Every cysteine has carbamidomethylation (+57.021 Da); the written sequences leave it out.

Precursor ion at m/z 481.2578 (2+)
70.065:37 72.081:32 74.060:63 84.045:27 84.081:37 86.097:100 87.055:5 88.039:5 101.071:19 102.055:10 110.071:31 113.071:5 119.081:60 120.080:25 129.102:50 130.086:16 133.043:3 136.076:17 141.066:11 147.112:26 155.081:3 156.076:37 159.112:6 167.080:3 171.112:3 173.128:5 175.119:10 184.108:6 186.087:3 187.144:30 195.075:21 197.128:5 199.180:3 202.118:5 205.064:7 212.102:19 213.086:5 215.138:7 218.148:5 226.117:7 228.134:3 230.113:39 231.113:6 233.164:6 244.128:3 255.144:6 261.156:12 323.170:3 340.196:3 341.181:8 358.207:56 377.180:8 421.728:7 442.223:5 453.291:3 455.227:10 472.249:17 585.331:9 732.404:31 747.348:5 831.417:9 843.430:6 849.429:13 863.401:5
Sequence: TQFINPNK
P(correct): 0.99
Competing matches: none in contention
Formula: C43H68N12O13; Monoisotopic mass: 960.5029 Da; Explained intensity: 61%; Bonds covered: 6 of 7; Measured neutral mass: 960.501 Da
Peaks accounted for:
86.10,imm(L/I)
74.06,a1
358.21,y3
129.10,y1-H2O
230.11,b2
84.08,imm(K-NH3)
70.07,imm(P)
732.40,y6
84.05,imm(Q-NH3)
147.11,y1
120.08,imm(F)
212.10,b2-H2O
101.07,imm(Q)
472.25,y4
130.09,y1-NH3
261.16,y2
455.23,y4-NH3
585.33,y5
341.18,y3-NH3
377.18,b3
843.43,y7-NH3
202.12,a2
87.06,imm(N)
213.09,b2-NH3
340.20,y3-H2O
228.13,IN internal
244.13,y2-NH3

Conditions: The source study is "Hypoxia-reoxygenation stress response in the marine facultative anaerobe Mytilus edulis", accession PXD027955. The biological source of the sample is Mytilus edulis. The sample: material: digestive gland mitochondria; extract: phosphoprotein enrichment; treatment: normoxic control. The peptides come from proteins digested with trypsin. Which instrument? Q Exactive.